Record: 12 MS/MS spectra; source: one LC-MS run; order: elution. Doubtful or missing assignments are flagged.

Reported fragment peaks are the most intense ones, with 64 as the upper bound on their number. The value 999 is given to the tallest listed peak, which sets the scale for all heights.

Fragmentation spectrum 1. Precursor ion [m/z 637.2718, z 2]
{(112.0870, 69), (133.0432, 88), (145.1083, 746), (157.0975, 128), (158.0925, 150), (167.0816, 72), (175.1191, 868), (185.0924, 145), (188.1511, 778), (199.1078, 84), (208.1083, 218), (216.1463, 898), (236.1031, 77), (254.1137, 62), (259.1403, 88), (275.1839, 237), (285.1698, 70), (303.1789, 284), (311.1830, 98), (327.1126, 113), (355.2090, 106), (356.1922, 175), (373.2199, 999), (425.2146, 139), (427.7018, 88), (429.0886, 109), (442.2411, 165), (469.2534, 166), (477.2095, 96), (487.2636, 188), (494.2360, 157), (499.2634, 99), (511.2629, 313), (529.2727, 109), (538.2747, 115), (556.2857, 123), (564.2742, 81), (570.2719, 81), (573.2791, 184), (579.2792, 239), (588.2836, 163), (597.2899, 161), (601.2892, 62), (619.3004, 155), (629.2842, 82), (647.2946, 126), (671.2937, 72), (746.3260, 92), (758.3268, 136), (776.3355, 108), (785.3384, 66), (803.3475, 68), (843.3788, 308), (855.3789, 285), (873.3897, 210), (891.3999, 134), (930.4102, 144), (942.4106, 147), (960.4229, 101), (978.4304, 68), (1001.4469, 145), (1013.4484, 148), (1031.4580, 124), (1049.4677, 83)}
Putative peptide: [iTRAQ4plex]-ASPSC[Carbamidomethyl]SS[Phospho]PTR - 98%
Mass error: -0.1 ppm
Bond coverage: 6 of 9
From protein: NOP protein chaperone 1 (NOPCHAP1, Q8N5I9)
Assignments:
ion	m/z
R-NH3 immonium	112.0870
C(cam) immonium	133.0432
whole tag	145.1083
internal-SP-CO	157.0975
y1-NH3	158.0925
internal-SP-H2O	167.0816
y1	175.1191
internal-SP	185.0924
a1	188.1511
internal-PT	199.1078
b1	216.1463
y2-NH3	259.1403
a2	275.1839
b2-H2O	285.1698
b2	303.1789
y3-H2O	355.2090
y3-NH3	356.1922
y3	373.2199
y4-H3PO4	442.2411
b4-H2O	469.2534
b4	487.2636
y5-H3PO4	529.2727
parent-H3PO4 2+	588.2836
a5	619.3004
b5-H2O	629.2842
b5	647.2946
y7-H3PO4	776.3355
b7-H3PO4	803.3475
y8-H3PO4	873.3897
y9-H3PO4	960.4229
b9-H3PO4	1001.4469

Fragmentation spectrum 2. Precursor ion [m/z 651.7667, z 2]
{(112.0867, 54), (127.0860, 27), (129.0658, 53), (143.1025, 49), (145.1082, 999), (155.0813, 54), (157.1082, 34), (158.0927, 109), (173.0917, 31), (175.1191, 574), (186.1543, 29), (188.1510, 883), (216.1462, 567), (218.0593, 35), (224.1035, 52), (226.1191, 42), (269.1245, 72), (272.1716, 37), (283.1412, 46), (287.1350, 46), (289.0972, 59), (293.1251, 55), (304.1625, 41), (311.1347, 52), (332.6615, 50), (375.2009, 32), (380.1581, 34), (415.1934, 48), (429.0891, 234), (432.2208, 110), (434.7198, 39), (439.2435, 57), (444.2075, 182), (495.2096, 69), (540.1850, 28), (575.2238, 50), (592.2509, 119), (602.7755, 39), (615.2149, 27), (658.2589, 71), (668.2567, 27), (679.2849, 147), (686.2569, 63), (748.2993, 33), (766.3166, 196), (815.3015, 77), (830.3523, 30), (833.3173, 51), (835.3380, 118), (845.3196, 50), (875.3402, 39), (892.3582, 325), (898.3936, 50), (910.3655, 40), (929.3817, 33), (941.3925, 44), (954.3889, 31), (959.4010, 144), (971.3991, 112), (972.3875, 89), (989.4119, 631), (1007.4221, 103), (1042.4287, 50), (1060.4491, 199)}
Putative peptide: [iTRAQ4plex]-APGS[Phospho]SSC[Carbamidomethyl]GAER - 95%
Mass error: -0.4 ppm
Bond coverage: 8 of 10
From protein: Protein capicua homolog (CIC, Q96RK0)
Assignments:
ion	m/z
R-NH3 immonium	112.0867
internal-PG-CO	127.0860
internal-GA	129.0658
whole tag	145.1082
internal-PG	155.0813
y1-H2O	157.1082
y1-NH3	158.0927
y1	175.1191
a1	188.1510
b1	216.1462
internal-C[Carbamidomethyl]G	218.0593
y2-NH3	287.1350
internal-C[Carbamidomethyl]GA	289.0972
y2	304.1625
y3	375.2009
y4-NH3	415.1934
y4	432.2208
b4-H3PO4	439.2435
y10-H3PO4 2+	495.2096
y5-NH3	575.2238
y5	592.2509
parent-H3PO4 2+	602.7755
y6	679.2849
y7-H2O	748.2993
y7	766.3166
b8-H3PO4	830.3523
y8-H3PO4	835.3380
y9-H3PO4	892.3582
y10-H3PO4	989.4119

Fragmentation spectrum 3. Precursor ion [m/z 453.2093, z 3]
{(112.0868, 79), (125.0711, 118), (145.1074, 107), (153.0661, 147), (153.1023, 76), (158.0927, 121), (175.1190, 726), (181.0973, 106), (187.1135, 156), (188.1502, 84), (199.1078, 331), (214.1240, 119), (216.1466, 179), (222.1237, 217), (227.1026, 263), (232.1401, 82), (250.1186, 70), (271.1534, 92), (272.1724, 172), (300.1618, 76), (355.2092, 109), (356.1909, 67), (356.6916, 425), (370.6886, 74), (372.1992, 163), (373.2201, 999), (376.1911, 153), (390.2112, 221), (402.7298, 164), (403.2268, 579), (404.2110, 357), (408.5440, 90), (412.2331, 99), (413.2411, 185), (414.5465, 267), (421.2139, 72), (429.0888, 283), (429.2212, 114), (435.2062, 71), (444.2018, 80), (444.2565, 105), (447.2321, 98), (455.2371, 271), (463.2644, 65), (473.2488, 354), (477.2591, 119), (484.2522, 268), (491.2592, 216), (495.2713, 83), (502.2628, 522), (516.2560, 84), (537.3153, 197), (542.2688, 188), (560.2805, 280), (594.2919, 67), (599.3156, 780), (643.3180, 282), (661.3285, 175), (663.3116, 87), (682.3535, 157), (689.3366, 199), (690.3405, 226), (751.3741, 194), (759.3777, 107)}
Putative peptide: [iTRAQ4plex]-ASSTST[Phospho]PEPTR - 85%; alternatively [iTRAQ4plex]-ASSTS[Phospho]TPEPTR - 10%
Mass error: +1.2 ppm
Bond coverage: 7 of 10
From protein: Protein enabled homolog (ENAH, Q8N8S7)
Assignments (best match):
ion	m/z
R-NH3 immonium	112.0868
whole tag	145.1074
y1-NH3	158.0927
y1	175.1190
internal-PT-H2O	181.0973
y3 2+	187.1135
a1	188.1502
internal-PT	199.1078
b1	216.1466
internal-PE	227.1026
y5 2+	300.1618
y3-H2O	355.2092
y3-NH3	356.1909
b3-H2O	372.1992
y3	373.2201
b3	390.2112
a4	463.2644
b4-H2O	473.2488
y4-H2O	484.2522
b4	491.2592
y4	502.2628
b5-H2O	560.2805
y5	599.3156
b6-H3PO4	661.3285
y6-H3PO4	682.3535

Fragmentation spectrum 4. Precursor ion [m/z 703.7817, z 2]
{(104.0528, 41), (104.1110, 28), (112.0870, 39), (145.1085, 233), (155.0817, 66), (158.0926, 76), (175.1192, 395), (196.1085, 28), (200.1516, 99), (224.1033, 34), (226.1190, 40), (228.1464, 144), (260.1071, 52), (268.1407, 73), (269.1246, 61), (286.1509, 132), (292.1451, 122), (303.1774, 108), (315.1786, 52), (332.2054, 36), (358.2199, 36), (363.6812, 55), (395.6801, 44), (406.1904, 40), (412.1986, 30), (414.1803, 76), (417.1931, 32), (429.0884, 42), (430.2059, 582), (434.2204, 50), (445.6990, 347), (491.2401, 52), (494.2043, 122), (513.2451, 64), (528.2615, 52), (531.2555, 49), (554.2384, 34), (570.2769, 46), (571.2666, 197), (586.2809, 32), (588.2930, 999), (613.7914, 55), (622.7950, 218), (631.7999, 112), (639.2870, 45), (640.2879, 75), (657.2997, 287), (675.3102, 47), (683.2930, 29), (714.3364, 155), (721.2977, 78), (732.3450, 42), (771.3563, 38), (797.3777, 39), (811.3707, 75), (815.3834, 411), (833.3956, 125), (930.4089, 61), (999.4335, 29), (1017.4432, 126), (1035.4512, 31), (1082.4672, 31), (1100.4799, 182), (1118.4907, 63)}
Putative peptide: [iTRAQ4plex]-M[Oxidation]SDTGS[Phospho]PGMQR - 80%; alternatively [iTRAQ4plex]-M[Oxidation]SDT[Phospho]GSPGMQR - 15%
From protein: Kinesin-like protein KIF1B (KIF1B, O60333)
Assignments (best match):
ion	m/z
M immonium	104.0528
R-NH3 immonium	112.0870
whole tag	145.1085
internal-PG	155.0817
y1-NH3	158.0926
y1	175.1192
internal-MQ	260.1071
y2-NH3	286.1509
b1	292.1451
y2	303.1774
b2-CH4SO	315.1786
internal-PGMQ	414.1803
y3-NH3	417.1931
b3-CH4SO	430.2059
y3	434.2204
y4	491.2401
b3	494.2043
b4-CH4SO	531.2555
y5-NH3	571.2666
y5	588.2930
y7-H3PO4	714.3364
b6-H3PO4	721.2977
y8-H3PO4	815.3834
y9-H3PO4	930.4089
y10-H3PO4	1017.4432

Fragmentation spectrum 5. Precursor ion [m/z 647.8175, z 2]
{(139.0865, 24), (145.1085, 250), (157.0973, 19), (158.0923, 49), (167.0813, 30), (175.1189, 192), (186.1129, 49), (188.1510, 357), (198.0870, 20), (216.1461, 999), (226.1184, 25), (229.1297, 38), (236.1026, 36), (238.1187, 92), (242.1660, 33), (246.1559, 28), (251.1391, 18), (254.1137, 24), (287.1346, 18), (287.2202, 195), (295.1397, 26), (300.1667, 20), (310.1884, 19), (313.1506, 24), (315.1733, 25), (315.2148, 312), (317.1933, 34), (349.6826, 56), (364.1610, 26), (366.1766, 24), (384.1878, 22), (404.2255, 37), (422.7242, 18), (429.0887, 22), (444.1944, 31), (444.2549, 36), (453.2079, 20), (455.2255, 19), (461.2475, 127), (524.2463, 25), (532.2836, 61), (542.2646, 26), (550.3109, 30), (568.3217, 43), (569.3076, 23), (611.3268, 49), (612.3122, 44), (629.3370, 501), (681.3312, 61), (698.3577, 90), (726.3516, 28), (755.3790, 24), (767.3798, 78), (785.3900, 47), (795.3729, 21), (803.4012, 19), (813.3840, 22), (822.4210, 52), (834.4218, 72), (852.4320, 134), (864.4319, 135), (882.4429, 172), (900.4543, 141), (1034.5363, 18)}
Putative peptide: [iTRAQ4plex]-AVPSS[Phospho]PAGSAAR - 98%
Mass error: +0.3 ppm
Bond coverage: 9 of 11
From protein: Coiled-coil domain-containing protein 117 (CCDC117, Q8IWD4)
Assignments:
ion	m/z
whole tag	145.1085
y1-NH3	158.0923
y1	175.1189
a1	188.1510
b1	216.1461
internal-PAG	226.1184
y2-NH3	229.1297
y2	246.1559
internal-AGSA	287.1346
a2	287.2202
y3-NH3	300.1667
internal-PAGS	313.1506
y7 2+	315.1733
b2	315.2148
y3	317.1933
y8-H3PO4 2+	349.6826
internal-PAGSA	384.1878
y4	404.2255
internal-PAGSAA	455.2255
y5	461.2475
y6	532.2836
b5-H3PO4	568.3217
y7-H2O	611.3268
y7-NH3	612.3122
y7	629.3370
y8-H3PO4	698.3577
y9-H3PO4	785.3900
y10-H3PO4	882.4429

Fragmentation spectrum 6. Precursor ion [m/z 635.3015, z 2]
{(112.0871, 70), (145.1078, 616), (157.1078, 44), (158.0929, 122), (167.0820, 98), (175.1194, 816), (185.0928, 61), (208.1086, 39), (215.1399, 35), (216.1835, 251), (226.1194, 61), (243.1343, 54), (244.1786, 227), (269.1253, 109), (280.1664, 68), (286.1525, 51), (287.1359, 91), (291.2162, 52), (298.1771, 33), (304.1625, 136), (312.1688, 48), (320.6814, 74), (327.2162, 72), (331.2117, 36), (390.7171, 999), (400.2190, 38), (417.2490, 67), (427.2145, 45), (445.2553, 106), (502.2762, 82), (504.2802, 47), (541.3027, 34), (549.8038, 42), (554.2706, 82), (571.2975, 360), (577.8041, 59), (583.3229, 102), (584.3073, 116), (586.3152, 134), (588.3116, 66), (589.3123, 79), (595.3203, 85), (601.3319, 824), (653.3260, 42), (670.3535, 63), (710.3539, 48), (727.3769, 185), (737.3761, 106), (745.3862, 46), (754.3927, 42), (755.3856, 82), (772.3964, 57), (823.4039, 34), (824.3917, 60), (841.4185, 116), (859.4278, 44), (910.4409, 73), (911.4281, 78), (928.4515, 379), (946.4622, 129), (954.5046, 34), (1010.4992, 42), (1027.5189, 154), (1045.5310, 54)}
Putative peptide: [iTRAQ4plex]-VSNGS[Phospho]PSLER - 99%
Mass error: +0.1 ppm
Bond coverage: 9 of 9
From protein: Cyclin-dependent kinase inhibitor 1B (CDKN1B, P46527)
Assignments:
ion	m/z
R-NH3 immonium	112.0871
whole tag	145.1078
y1-H2O	157.1078
y1-NH3	158.0929
internal-PS-H2O	167.0820
y1	175.1194
internal-PS	185.0928
internal-LE-CO	215.1399
a1	216.1835
internal-LE	243.1343
b1	244.1786
internal-PSL-H2O	280.1664
y2-H2O	286.1525
y2-NH3	287.1359
internal-PSL	298.1771
y2	304.1625
b2	331.2117
y3-NH3	400.2190
y3	417.2490
internal-PSLE	427.2145
b3	445.2553
b4	502.2762
y4	504.2802
b5-H3PO4	571.2975
y5-H2O	583.3229
y5-NH3	584.3073
parent-H3PO4 2+	586.3152
y5	601.3319
y6-H3PO4	670.3535
y7-H3PO4	727.3769
b7-H3PO4	755.3856
y8-H3PO4	841.4185
y9-H3PO4	928.4515

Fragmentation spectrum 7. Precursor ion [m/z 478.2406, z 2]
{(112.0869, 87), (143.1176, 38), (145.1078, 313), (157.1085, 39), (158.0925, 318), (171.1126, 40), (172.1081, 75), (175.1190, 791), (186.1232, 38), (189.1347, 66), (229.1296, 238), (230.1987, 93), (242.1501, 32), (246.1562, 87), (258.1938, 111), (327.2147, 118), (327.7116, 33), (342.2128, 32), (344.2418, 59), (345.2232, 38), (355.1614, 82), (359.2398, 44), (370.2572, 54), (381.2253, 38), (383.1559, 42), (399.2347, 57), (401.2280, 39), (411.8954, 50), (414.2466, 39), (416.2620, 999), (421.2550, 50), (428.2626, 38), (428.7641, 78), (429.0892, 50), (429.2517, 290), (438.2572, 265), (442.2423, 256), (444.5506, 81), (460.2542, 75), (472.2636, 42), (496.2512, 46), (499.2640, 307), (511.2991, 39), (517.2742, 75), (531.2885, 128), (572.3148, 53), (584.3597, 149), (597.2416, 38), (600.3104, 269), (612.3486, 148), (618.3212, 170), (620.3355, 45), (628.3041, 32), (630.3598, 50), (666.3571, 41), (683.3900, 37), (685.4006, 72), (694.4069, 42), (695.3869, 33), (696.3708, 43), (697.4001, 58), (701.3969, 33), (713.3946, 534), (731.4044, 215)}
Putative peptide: [iTRAQ4plex]-ITGTS[Phospho]PR - 65%; alternatively [iTRAQ4plex]-AS[Phospho]DVLAR - 10%; alternatively [iTRAQ4plex]-ITGT[Phospho]SPR - 10%
Assignments (best match):
ion	m/z
R-NH3 immonium	112.0869
whole tag	145.1078
y1-H2O	157.1085
y1-NH3	158.0925
y1	175.1190
a1	230.1987
b1	258.1938
b2	359.2398
b3	416.2620
parent-H3PO4 2+	429.2517
y4-H3PO4	442.2423
y5-H3PO4	499.2640
y5	597.2416
y6-H3PO4	600.3104
b6-H3PO4	683.3900

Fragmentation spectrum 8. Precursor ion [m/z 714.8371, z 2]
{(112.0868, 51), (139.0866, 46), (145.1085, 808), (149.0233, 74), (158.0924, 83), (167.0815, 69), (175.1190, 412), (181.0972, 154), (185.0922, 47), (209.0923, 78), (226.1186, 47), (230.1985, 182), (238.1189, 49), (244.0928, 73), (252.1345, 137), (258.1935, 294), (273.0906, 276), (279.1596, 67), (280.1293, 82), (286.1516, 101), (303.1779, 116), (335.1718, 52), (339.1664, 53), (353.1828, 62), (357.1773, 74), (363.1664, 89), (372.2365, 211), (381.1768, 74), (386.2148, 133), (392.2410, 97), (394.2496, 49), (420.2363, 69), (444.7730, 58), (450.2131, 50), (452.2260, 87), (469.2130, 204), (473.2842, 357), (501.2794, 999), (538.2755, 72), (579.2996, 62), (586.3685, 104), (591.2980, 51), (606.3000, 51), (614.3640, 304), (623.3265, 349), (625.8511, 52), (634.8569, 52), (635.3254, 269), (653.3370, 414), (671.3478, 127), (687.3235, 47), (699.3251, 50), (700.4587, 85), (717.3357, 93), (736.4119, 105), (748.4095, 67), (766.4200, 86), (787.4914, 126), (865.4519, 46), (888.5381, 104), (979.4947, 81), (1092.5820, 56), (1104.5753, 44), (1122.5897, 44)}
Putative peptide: [iTRAQ4plex]-INELPS[Phospho]TM[Oxidation]QR - 55%; alternatively [iTRAQ4plex]-INELPST[Phospho]M[Oxidation]QR - 45%
From protein: Protein numb homolog (NUMB, P49757)
Assignments (best match):
ion	m/z
R-NH3 immonium	112.0868
whole tag	145.1085
y1-NH3	158.0924
y1	175.1190
a1	230.1985
b1	258.1935
y2-NH3	286.1516
y2	303.1779
internal-NEL-H2O	339.1664
internal-NEL	357.1773
b2	372.2365
y3-CH4SO	386.2148
y3	450.2131
a3	473.2842
b3	501.2794
a4	586.3685
b4	614.3640
y6-H3PO4	717.3357

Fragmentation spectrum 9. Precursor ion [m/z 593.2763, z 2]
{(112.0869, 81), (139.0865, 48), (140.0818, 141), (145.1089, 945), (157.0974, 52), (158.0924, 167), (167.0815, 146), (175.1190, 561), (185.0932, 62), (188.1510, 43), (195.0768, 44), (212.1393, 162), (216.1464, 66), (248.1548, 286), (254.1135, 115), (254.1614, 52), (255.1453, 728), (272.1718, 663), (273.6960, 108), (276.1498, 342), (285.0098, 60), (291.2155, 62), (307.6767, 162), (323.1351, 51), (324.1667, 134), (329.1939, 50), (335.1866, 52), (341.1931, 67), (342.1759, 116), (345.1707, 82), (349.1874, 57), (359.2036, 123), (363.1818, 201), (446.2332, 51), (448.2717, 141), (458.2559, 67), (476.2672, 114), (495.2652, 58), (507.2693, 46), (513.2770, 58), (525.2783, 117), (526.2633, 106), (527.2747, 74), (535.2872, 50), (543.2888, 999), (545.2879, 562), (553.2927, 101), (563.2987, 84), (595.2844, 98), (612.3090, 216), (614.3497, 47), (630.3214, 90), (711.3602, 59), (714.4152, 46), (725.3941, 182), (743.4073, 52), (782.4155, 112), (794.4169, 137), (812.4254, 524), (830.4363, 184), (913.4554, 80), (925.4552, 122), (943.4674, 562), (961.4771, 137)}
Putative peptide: [iTRAQ4plex]-MSLS[Phospho]PSSPR - 98%
Mass error: -0.2 ppm
Bond coverage: 8 of 8
From protein: Ankyrin repeat and LEM domain-containing protein 2 (ANKLE2, Q86XL3)
Assignments:
ion	m/z
R-NH3 immonium	112.0869
whole tag	145.1089
internal-PS-CO	157.0974
y1-NH3	158.0924
internal-PS-H2O	167.0815
y1	175.1190
internal-PS	185.0932
a1	248.1548
y2-H2O	254.1614
y2-NH3	255.1453
y2	272.1718
b1	276.1498
a2	335.1866
y3-H2O	341.1931
y3-NH3	342.1759
b2-H2O	345.1707
y3	359.2036
b2	363.1818
y4	446.2332
a3	448.2717
b3-H2O	458.2559
b3	476.2672
y5-H2O	525.2783
y5-NH3	526.2633
y5-NH3 isotope	527.2747
y5	543.2888
b4-H3PO4	545.2879
y6-H3PO4	612.3090
y7-H3PO4	725.3941
y8-H3PO4	812.4254
b8-H3PO4	913.4554

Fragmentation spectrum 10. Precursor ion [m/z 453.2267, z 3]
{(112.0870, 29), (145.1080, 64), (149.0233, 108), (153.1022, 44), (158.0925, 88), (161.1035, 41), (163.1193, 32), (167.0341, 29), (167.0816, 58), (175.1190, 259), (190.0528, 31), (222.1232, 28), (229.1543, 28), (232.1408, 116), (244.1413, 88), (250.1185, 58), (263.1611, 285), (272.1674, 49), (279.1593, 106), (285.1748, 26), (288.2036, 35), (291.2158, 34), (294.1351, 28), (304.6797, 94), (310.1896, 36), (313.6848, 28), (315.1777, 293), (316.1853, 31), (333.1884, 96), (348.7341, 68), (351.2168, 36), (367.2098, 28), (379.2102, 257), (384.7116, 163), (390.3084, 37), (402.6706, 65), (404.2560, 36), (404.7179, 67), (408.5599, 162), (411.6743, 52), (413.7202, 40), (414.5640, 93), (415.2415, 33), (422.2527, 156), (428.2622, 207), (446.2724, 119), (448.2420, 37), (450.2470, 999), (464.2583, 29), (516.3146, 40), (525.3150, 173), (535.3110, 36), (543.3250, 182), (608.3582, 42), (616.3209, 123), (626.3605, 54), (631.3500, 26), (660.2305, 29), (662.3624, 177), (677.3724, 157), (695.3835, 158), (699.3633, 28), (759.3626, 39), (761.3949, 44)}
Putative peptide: [iTRAQ4plex]-SFAPST[Phospho]PLTGR - 95%; alternatively [iTRAQ4plex]-SFAPS[Phospho]TPLTGR - 5%
Mass error: +1.6 ppm
Bond coverage: 7 of 10
From protein: Retinoblastoma-like protein 1 (RBL1, P28749)
Assignments (best match):
ion	m/z
R-NH3 immonium	112.0870
whole tag	145.1080
y1-NH3	158.0925
y1	175.1190
b1	232.1408
y5-H2O 2+	263.1611
y5 2+	272.1674
y6-H3PO4 2+	313.6848
y3-H2O	315.1777
y3-H2O isotope	316.1853
y3	333.1884
a2	351.2168
b2	379.2102
a3	422.2527
y4-H2O	428.2622
y4	446.2724
b3	450.2470
y5-H2O	525.3150
y5	543.3250
b5-H2O	616.3209
y6-H3PO4	626.3605

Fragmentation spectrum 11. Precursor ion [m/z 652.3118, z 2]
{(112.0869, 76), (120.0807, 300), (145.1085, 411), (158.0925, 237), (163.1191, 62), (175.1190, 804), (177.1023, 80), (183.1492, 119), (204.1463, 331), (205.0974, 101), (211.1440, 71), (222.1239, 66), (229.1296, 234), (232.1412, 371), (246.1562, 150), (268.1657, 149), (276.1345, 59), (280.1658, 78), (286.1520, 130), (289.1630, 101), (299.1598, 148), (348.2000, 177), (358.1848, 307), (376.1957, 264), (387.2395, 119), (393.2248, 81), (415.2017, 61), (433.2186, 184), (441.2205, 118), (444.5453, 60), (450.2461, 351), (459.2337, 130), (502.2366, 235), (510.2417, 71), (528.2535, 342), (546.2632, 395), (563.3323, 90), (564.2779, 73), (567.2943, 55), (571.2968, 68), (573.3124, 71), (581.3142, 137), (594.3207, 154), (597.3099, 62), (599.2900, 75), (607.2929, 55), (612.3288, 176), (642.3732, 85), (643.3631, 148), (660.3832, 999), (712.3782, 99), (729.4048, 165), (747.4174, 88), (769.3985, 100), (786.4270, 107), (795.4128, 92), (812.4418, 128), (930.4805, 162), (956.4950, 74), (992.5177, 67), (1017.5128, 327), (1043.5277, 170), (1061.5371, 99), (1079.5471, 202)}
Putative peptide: [iTRAQ4plex]-SGST[Phospho]SPLGFAR - 60%; alternatively [iTRAQ4plex]-SGSTS[Phospho]PLGFAR - 20%; alternatively [iTRAQ4plex]-SGS[Phospho]TSPLGFAR - 15%
From protein: Serine/threonine-protein kinase ULK1 (ULK1, O75385)
Assignments (best match):
ion	m/z
R-NH3 immonium	112.0869
F immonium	120.0807
whole tag	145.1085
y1-NH3	158.0925
y1	175.1190
internal-GF-CO	177.1023
internal-PL-CO	183.1492
a1	204.1463
internal-GF	205.0974
internal-PL	211.1440
y2-NH3	229.1296
b1	232.1412
y2	246.1562
internal-PLG	268.1657
internal-GFA	276.1345
b2	289.1630
a3	348.2000
b3-H2O	358.1848
b3	376.1957
y3	393.2248
y4-NH3	433.2186
y4	450.2461
b4-H3PO4	459.2337
b5-H3PO4	546.2632
y5	563.3323
y6-NH3	643.3631
y6	660.3832
y7-H2O	729.4048
y7	747.4174

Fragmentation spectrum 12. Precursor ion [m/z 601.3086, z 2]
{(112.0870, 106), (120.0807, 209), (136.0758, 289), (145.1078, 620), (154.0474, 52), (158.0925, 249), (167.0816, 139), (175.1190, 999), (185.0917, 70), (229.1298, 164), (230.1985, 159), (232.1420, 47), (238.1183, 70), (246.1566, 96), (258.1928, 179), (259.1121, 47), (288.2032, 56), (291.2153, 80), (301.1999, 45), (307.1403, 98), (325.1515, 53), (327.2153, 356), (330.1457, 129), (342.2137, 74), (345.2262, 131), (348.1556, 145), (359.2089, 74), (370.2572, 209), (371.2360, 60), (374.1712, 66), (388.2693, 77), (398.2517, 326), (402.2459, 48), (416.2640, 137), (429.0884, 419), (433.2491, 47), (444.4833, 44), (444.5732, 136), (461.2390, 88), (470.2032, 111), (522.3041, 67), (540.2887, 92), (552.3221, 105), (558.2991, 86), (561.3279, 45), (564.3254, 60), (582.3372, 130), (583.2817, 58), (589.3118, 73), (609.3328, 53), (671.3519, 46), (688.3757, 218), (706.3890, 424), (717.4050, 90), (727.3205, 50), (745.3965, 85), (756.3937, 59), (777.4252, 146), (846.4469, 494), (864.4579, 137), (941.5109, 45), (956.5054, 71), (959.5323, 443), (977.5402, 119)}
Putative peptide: [iTRAQ4plex]-LS[Phospho]APSYLAR - 95%
Mass error: +0.1 ppm
Bond coverage: 7 of 8
From protein: Protein salvador homolog 1 (SAV1, Q9H4B6)
Assignments:
ion	m/z
R-NH3 immonium	112.0870
Y immonium	136.0758
whole tag	145.1078
y1-NH3	158.0925
internal-PS-H2O	167.0816
y1	175.1190
internal-PS	185.0917
y2-NH3	229.1298
a1	230.1985
y2	246.1566
b1	258.1928
b2-H3PO4	327.2153
internal-PSY-H2O	330.1457
y3-NH3	342.2137
internal-PSY	348.1556
b3-H3PO4	398.2517
internal-PSYL	461.2390
y4	522.3041
parent-H3PO4 2+	552.3221
b5-H3PO4	582.3372
y5	609.3328
y6-H2O	688.3757
y6	706.3890
b6-H3PO4	745.3965
y7	777.4252
y8-H3PO4	846.4469

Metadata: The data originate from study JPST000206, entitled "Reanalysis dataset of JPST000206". Sample: Homo sapiens. IMAC phosphopeptide enrichment, iTRAQ labelling (metastatic 116/117, parent 114/115), SCX fractionation, reversed-phase LC-MS/MS on LTQ Orbitrap Velos with HCD or CID fragmentation. Conditions of this sample: strain: HCT116; material: cells; extract: IMAC phosphopeptide enrichment; itraq mix: metastatic clone (116, 117) and non-metastatic parent clone (114, 115). Digestion: trypsin. MS instrument: LTQ Orbitrap Velos.